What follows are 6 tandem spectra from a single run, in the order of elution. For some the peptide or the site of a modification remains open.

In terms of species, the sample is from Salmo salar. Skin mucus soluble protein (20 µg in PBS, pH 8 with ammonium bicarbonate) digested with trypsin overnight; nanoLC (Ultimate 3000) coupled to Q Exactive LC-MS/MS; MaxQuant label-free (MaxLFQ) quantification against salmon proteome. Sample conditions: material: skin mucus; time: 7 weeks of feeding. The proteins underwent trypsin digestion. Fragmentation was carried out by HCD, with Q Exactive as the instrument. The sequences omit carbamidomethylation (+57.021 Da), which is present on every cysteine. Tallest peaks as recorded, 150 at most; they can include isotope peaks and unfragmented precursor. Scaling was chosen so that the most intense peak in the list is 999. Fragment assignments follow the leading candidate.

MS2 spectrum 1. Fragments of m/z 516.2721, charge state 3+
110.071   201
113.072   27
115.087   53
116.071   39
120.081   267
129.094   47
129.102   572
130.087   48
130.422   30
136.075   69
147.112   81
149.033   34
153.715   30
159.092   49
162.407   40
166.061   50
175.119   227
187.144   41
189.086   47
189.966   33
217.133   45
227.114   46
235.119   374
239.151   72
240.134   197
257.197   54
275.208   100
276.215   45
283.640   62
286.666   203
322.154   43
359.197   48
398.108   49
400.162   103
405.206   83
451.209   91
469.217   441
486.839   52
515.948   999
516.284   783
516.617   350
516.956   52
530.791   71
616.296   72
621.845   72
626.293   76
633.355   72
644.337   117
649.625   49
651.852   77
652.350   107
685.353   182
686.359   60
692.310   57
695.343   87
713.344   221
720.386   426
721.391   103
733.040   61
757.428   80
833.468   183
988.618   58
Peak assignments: y1-18 (129.102), b4 (469.217), y6 (720.386), b2 (235.119), F immonium (120.081), b6 (713.344), H immonium (110.071), y7 (833.468), y6 M+1 (721.391), y2 (275.208), b4-18 (451.209), y1 (147.112), y5 (633.355), y9-17^2 (530.791), b5^2 (283.640), y2-18 (257.197), y1-17 (130.087), int. ST (189.086), b3 (322.154)
Peptide: PHSFPFLSTEQKK as its M+1 isotope
Chance of being right: 0.99
Modifications: none | Cleavages seen: 9 of 12 | Source protein: Fructose-bisphosphate aldolase (ALDOA, C0H9I1) | Observed mass: 1545.794 Da (M+1 peak)

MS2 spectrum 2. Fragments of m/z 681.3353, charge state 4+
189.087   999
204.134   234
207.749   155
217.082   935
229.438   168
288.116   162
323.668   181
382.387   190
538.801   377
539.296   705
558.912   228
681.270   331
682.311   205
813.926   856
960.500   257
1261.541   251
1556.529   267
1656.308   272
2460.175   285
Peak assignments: a2 (189.087), b2 (217.082), y15^2 (813.926), y10^2 (538.801), y2 (204.134), b3 (288.116)
Peptide: SEASGSGVEYKAQHVDLRATMSNVGK as its M+1 isotope
Chance of being right: 0.60
Other possibilities: anything else, probability 0.40
Observed mass: 2721.312 Da (M+1 peak)

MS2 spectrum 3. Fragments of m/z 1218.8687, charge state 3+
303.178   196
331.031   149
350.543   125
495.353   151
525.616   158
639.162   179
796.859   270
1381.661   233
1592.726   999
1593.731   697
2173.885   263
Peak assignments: y13 (1592.726), y13 M+1 (1593.731), y13^2 (796.859), y2 (303.178)
Peptide: AAAGQSVTVAVDDGGDDWETDPDFENDVSEKEQR as its M+2 isotope
Chance of being right: 0.60
Other possibilities: anything else, probability 0.40
Observed mass: 3653.584 Da (M+2 peak)

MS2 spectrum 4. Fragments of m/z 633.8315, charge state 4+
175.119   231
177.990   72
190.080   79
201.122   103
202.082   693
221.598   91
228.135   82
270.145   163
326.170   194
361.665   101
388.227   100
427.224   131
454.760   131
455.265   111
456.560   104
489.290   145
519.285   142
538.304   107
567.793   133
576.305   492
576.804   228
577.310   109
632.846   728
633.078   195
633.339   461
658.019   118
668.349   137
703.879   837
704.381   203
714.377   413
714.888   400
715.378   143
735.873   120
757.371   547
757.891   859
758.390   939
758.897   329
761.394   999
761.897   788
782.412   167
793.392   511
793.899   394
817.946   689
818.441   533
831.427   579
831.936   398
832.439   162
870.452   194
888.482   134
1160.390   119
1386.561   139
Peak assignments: y14^2 M+1 (758.390), y14^2 (757.891), y15^2 (831.427), b7 (757.371), y11^2 (576.305), y13^2 (714.377), y15^2 M+1 (831.936), y14^2 M+2 (758.897), y1 (175.119), y11^2 M+1 (576.804), b8 (870.452), int. PLD (326.170), y15^2 M+2 (832.439), y10^2 (519.285), y18^3 (668.349), y11-17^2 (567.793), b8-17^2 (427.224), y9^2 (454.760), y9^2 M+1 (455.265), y11^2 M+2 (577.310), y4 (388.227), int. IGG (228.135)
Peptide: SKDTPLDIFSYLNEIGGRHGVGR as its M+1 isotope
Chance of being right: 0.90
Modifications: none | Cleavages seen: 10 of 22 | Source protein: Argininosuccinate synthase (ASSY, B5XAP9) | Observed mass: 2531.297 Da (M+1 peak)

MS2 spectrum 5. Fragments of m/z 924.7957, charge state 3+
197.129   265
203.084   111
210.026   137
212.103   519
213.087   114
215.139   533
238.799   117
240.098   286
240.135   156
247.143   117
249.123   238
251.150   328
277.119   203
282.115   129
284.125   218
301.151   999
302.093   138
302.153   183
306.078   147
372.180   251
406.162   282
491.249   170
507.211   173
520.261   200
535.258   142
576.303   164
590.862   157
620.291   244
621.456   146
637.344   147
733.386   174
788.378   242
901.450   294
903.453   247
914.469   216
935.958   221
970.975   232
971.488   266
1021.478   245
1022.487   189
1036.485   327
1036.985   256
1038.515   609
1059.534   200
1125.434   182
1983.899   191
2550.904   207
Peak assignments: y3 (301.151), y9 (1038.515), b2 (215.139), int. NP (212.103), int. IH (251.150), y8 (901.450), int. FEE (406.162), b2-18 (197.129), y9-17 (1021.478), b5 (620.291), y7 (788.378), int. TF (249.123), b16^2 (935.958), y3-17 (284.125), int. FE (277.119), y9-17 M+1 (1022.487), y3 M+1 (302.153), b6 (733.386), int. TFEE (507.211), b4 (491.249), y10^2 (576.303)
Peptide: ITFEELVKEMVDADIHLMKNNPNA as its M+1 isotope
Chance of being right: 0.90
Modifications: none | Cleavages seen: 9 of 23 | Source protein: GDP-mannose 4,6 dehydratase (gmds, A0A1S3KJC7) | Observed mass: 2771.365 Da (M+1 peak)

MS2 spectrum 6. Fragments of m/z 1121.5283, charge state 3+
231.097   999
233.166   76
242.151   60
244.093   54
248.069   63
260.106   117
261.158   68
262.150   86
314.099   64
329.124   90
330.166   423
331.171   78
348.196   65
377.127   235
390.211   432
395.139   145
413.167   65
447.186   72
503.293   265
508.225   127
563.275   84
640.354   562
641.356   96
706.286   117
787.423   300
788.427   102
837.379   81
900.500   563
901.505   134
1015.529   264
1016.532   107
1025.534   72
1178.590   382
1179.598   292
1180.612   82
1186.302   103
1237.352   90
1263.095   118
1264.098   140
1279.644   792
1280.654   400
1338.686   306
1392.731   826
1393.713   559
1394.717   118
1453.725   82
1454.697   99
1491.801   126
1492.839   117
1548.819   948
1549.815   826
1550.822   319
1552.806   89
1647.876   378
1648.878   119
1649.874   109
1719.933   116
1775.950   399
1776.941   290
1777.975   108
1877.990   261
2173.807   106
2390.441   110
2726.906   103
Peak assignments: b2 (231.097), y13 (1548.819), y11 (1392.731), y13 M+1 (1549.815), y10 (1279.644), y7 (900.500), y5 (640.354), y3 (390.211), b3 (330.166), y10 M+1 (1280.654), y16 (1775.950), y9 (1178.590), y14 (1647.876), y13 M+2 (1550.822), y6 (787.423), y9 M+1 (1179.598), y16 M+1 (1776.941), y4 (503.293), y8 (1015.529), int. CSF-18 (377.127), int. CSF (395.139), y7 M+1 (901.505), int. CSFI (508.225), y12 (1491.801), y14 M+1 (1648.878), y23^2 (1263.095), int. VC (260.106), b6-18 (706.286), y14 M+2 (1649.874), y8 M+1 (1016.532), y6 M+1 (788.427), y5 M+1 (641.356), y2 (262.150), b7 (837.379), b3 M+1 (331.171), int. FI-28 (233.166), int. FI (261.158), int. CS (248.069), int. IQ (242.151)
Peptide: TEVCSFIMDDDTATGAVGVLTYDLFHIQSR as its M+1 isotope
Chance of being right: 0.99
Modifications: only the fixed ones | Cleavages seen: 17 of 29 | Source protein: Bryoporin isoform X1 (LOC106607309, A0A1S3S5K1) | Observed mass: 3361.563 Da (M+1 peak)